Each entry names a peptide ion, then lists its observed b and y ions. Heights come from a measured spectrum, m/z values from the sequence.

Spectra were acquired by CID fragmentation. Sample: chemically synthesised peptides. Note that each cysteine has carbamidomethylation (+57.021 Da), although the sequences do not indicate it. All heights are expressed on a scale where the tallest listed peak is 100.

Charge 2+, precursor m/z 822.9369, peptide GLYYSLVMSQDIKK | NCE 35
275.2078 = 4 "y2" / 334.1761 = 10 "b3" / 388.2918 = 8 "y3" / 425.2286 = 1 "y7++" /
474.7628 = 1 "y8++" / 497.2395 = 3 "b4" / 503.3188 = 10 "y4" / 531.3048 = 3 "y9++" /
574.8208 = 11 "y10++" / 584.2715 = 7 "b5" / 631.3774 = 10 "y5" / 656.3525 = 30 "y11++" /
697.3555 = 11 "b6" / 718.4094 = 57 "y6" / 737.8842 = 44 "y12++" / 794.4262 = 7 "y13++" /
796.4240 = 17 "b7" / 849.4499 = 100 "y7" / 927.4645 = 8 "b8" / 948.5182 = 88 "y8" /
1014.4965 = 3 "b9" / 1061.6023 = 37 "y9" / 1142.5551 = 2 "b10" / 1148.6344 = 59 "y10" /
1257.5820 = 6 "b11" / 1311.6978 = 19 "y11" / 1370.6660 = 7 "b12" / 1474.7610 = 3 "y12" /
1498.7610 = 3 "b13"

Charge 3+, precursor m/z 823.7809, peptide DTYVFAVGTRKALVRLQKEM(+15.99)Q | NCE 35
276.1283 = 1 "y4++" / 294.1118 = 2 "y2" / 340.1576 = 1 "y5++" / 380.1452 = 11 "b3" /
423.1544 = 1 "y3" / 479.2137 = 9 "b4" / 524.2844 = 1 "y8++" / 551.2494 = 6 "y4" /
616.3450 = 3 "y10++" / 619.8300 = 1 "b11++" / 626.2820 = 5 "b5" / 655.3486 = 4 "b12++" /
679.3079 = 6 "y5" / 680.3925 = 6 "y11++" / 697.3192 = 16 "b6" / 711.8906 = 5 "b13++" /
758.4431 = 8 "y12++" / 761.4248 = 5 "b14++" / 792.3920 = 13 "y6" / 808.9669 = 5 "y13++" /
837.4776 = 15 "y14++" / 839.4754 = 10 "b15++" / 853.4091 = 2 "b8" / 887.0118 = 25 "y15++" /
896.0174 = 9 "b16++" / 922.5304 = 46 "y16++" / 948.4931 = 5 "y7" / 954.4567 = 2 "b9" /
960.0467 = 30 "b17++" / 996.0646 = 100 "y17++" / 1024.0942 = 54 "b18++" / 1045.5988 = 41 "y18++" /
1047.5615 = 5 "y8" / 1088.6155 = 40 "b19++" / 1110.5579 = 3 "b10" / 1127.1305 = 18 "y19++" /
1160.6456 = 5 "y9" / 1162.1332 = 13 "b20++" / 1177.6543 = 1 "y20++" / 1231.6827 = 2 "y10" /
1238.6528 = 2 "b11" / 1309.6899 = 1 "b12" / 1359.7777 = 1 "y11" / 1422.7739 = 1 "b13" /
1515.8788 = 1 "y12" / 1521.8424 = 1 "b14"

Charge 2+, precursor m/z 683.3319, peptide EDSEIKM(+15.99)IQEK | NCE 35
245.0768 = 1 "b2" / 276.1554 = 5 "y2" / 332.1089 = 1 "b3" / 351.6689 = 1 "b6++" /
404.2140 = 5 "y3" / 425.1866 = 10 "b7++" / 453.2599 = 10 "y7++" / 461.1514 = 6 "b4" /
517.2980 = 9 "y4" / 545.7579 = 1 "b9++" / 561.2972 = 100 "y9++" / 574.2355 = 6 "b5" /
610.2792 = 3 "b10++" / 618.8107 = 19 "y10++" / 664.3334 = 18 "y5" / 702.3304 = 1 "b6" /
792.4284 = 28 "y6" / 849.3658 = 2 "b7" / 905.5125 = 19 "y7" / 962.4500 = 6 "b8" /
1034.5551 = 2 "y8" / 1090.5085 = 6 "b9" / 1121.5870 = 2 "y9" / 1219.5511 = 7 "b10" /
1236.6140 = 1 "y10"

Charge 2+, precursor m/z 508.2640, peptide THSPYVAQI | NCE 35
212.1030 = 1 "b4++" / 239.1139 = 1 "b2" / 260.1605 = 12 "y2" / 326.1459 = 1 "b3" /
331.1976 = 17 "y3" / 343.1689 = 2 "b6++" / 378.6874 = 38 "b7++" / 423.1987 = 1 "b4" /
430.2660 = 4 "y4" / 442.7167 = 100 "b8++" / 586.2620 = 9 "b5" / 593.3293 = 1 "y5" /
685.3304 = 51 "b6" / 690.3821 = 1 "y6" / 756.3675 = 27 "b7" / 777.4141 = 1 "y7" /
884.4261 = 23 "b8"

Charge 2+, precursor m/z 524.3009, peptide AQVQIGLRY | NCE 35
182.0812 = 6 "y1" / 200.1030 = 36 "b2" / 299.1714 = 18 "b3" / 311.1896 = 1 "y5++" /
338.1823 = 29 "y2" / 375.2189 = 1 "y6++" / 424.7531 = 14 "y7++" / 427.2299 = 11 "b4" /
433.7640 = 100 "b8++" / 451.2664 = 10 "y3" / 488.7823 = 5 "y8++" / 508.2878 = 67 "y4" /
540.3140 = 21 "b5" / 597.3355 = 5 "b6" / 621.3719 = 35 "y5" / 710.4196 = 15 "b7" /
749.4304 = 45 "y6" / 848.4988 = 58 "y7" / 866.5207 = 12 "b8" / 976.5574 = 1 "y8"

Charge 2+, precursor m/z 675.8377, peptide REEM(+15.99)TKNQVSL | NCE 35
219.1339 = 1 "y2" / 286.1510 = 11 "b2" / 318.2024 = 2 "y3" / 332.1420 = 1 "b5++" /
395.2269 = 2 "y7++" / 396.1895 = 3 "b6++" / 415.1936 = 25 "b3" / 446.2609 = 5 "y4" /
453.2109 = 22 "b7++" / 468.7446 = 1 "y8++" / 517.2402 = 33 "b8++" / 560.3038 = 12 "y5" /
562.2290 = 40 "b4" / 566.7744 = 100 "b9++" / 597.7872 = 2 "y10++" / 610.2904 = 41 "b10++" /
663.2767 = 40 "b5" / 688.3988 = 3 "y6" / 789.4465 = 3 "y7" / 791.3716 = 49 "b6" /
905.4146 = 20 "b7" / 936.4819 = 8 "y8" / 1033.4731 = 7 "b8" / 1065.5245 = 2 "y9" /
1132.5415 = 3 "b9" / 1194.5671 = 1 "y10"

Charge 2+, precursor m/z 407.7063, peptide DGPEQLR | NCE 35
173.0557 = 2 "b2" / 175.1190 = 17 "y1" / 270.1085 = 2 "b3" / 273.1557 = 1 "y4++" /
288.2030 = 27 "y2" / 321.6821 = 100 "y5++" / 350.1928 = 13 "y6++" / 399.1510 = 22 "b4" /
416.2616 = 23 "y3" / 527.2096 = 8 "b5" / 545.3042 = 8 "y4" / 640.2937 = 5 "b6" /
642.3569 = 7 "y5" / 699.3784 = 1 "y6"

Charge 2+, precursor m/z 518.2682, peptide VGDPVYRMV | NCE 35
157.0972 = 3 "b2" / 249.1267 = 4 "y2" / 272.1241 = 33 "b3" / 334.1834 = 1 "y5++" /
369.1768 = 3 "b4" / 382.7098 = 100 "y6++" / 394.2085 = 2 "b7++" / 405.2278 = 17 "y3" /
440.2233 = 47 "y7++" / 459.7287 = 36 "b8++" / 468.2453 = 17 "b5" / 568.2912 = 31 "y4" /
631.3086 = 12 "b6" / 667.3596 = 10 "y5" / 764.4124 = 90 "y6" / 787.4097 = 9 "b7" /
879.4393 = 13 "y7" / 918.4502 = 5 "b8" / 936.4608 = 10 "y8"